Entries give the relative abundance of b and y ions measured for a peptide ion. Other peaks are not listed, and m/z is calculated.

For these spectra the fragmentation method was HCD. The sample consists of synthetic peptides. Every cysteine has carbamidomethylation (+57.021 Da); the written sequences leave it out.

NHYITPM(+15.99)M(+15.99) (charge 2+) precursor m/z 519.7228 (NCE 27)
166.053 730 [y1]
252.109 350 [b2]
313.089 160 [y2]
315.156 10 [b5(2+)]
363.682 40 [b6(2+)]
410.141 1000 [y3]
415.172 330 [b3]
437.200 70 [b7(2+)]
511.189 160 [y4]
528.257 290 [b4]
629.304 510 [b5]
726.357 40 [b6]
873.392 260 [b7]

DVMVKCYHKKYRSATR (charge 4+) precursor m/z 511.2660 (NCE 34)
175.119 40 [y1]
215.103 200 [b2]
346.143 50 [b3]
377.204 20 [y6(2+)]
382.888 30 [y9(3+)]
434.236 10 [y4]
441.251 80 [y7(2+)]
490.586 120 [y11(3+)]
505.299 150 [y8(2+)]
533.284 580 [y12(3+)]
566.307 550 [y13(3+)]
573.828 90 [y9(2+)]
609.987 1000 [y14(3+)]
655.360 120 [y10(2+)]
726.860 30 [b11(2+)]
735.375 280 [y11(2+)]
799.423 160 [y12(2+)]
848.957 30 [y13(2+)]

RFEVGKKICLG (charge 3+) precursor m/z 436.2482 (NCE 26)
189.123 194 [y2]
304.177 194 [b2]
359.206 56 [b6(2+)]
423.253 111 [b7(2+)]
433.219 1000 [b3]
437.763 167 [y8(2+)]
479.795 194 [b8(2+)]
532.288 250 [b4]
559.811 500 [b9(2+)]
589.309 222 [b5]
590.333 222 [y5]
616.353 139 [b10(2+)]
717.404 111 [b6]
775.449 167 [y7]

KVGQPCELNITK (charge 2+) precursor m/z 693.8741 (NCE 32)
147.113 250 [y1]
228.171 130 [b2]
248.160 587 [y2]
285.192 65 [b3]
361.245 98 [y3]
413.251 174 [b4]
456.734 22 [b8(2+)]
475.287 174 [y4]
487.752 130 [y8(2+)]
513.755 65 [b9(2+)]
570.298 43 [b10(2+)]
588.372 120 [y5]
620.821 43 [b11(2+)]
670.334 33 [b6]
717.414 65 [y6]
799.377 130 [b7]
877.445 65 [y7]
912.461 174 [b8]
974.498 1000 [y8]
1026.504 348 [b9]
1102.556 22 [y9]
1139.588 174 [b10]
1159.578 446 [y10]
1240.635 76 [b11]
1258.646 163 [y11]

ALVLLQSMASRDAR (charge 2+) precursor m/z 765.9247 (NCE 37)
175.119 320 [y1]
185.128 440 [b2]
246.156 1000 [y2]
284.197 510 [b3]
361.183 50 [y3]
397.281 160 [b4]
510.365 30 [b5]
567.788 40 [y10(2+)]
604.316 30 [y5]
624.330 40 [y11(2+)]
673.864 30 [y12(2+)]
675.353 30 [y6]
893.426 60 [y8]
1021.484 60 [y9]
1134.568 40 [y10]
1285.693 380 [b12]

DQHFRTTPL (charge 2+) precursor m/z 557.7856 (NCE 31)
229.155 1000 [y2]
244.093 90 [b2]
330.202 50 [y3]
381.152 160 [b3]
393.188 70 [b6(2+)]
436.243 680 [y7(2+)]
443.712 200 [b7(2+)]
500.272 40 [y8(2+)]
587.351 130 [y5]
684.321 40 [b5]
734.420 410 [y6]
785.369 40 [b6]
871.478 330 [y7]
886.417 370 [b7]

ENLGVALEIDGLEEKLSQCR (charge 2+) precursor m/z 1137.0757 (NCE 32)
175.119 111 [y1]
244.093 349 [b2]
335.150 79 [y2]
357.177 159 [b3]
414.198 333 [b4]
463.208 111 [y3]
513.267 254 [b5]
550.240 460 [y4]
584.304 222 [b6]
610.309 63 [y10(2+)]
663.324 397 [y5]
667.822 48 [y11(2+)]
697.388 143 [b7]
724.364 63 [y12(2+)]
788.885 95 [y13(2+)]
791.419 302 [y6]
826.430 127 [b8]
845.427 111 [y14(2+)]
880.946 286 [y15(2+)]
920.462 333 [y7]
930.480 95 [y16(2+)]
939.515 32 [b9]
958.991 175 [y17(2+)]
1015.533 127 [y18(2+)]
1049.504 333 [y8]
1162.589 79 [y9]
1219.610 1000 [y10]
1334.637 778 [y11]
1447.721 540 [y12]
1576.764 603 [y13]
1689.848 349 [y14]
1723.911 32 [b16]
1760.885 476 [y15]
1859.953 48 [y16]
1916.975 63 [y17]

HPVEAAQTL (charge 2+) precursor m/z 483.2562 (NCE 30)
132.102 410 [y1]
233.150 860 [y2]
235.119 310 [b2]
267.637 50 [b5(2+)]
303.156 190 [b6(2+)]
334.187 60 [b3]
361.208 20 [y3]
367.185 70 [b7(2+)]
417.709 90 [b8(2+)]
463.230 130 [b4]
534.267 600 [b5]
605.304 990 [b6]
733.363 1000 [b7]
834.410 210 [b8]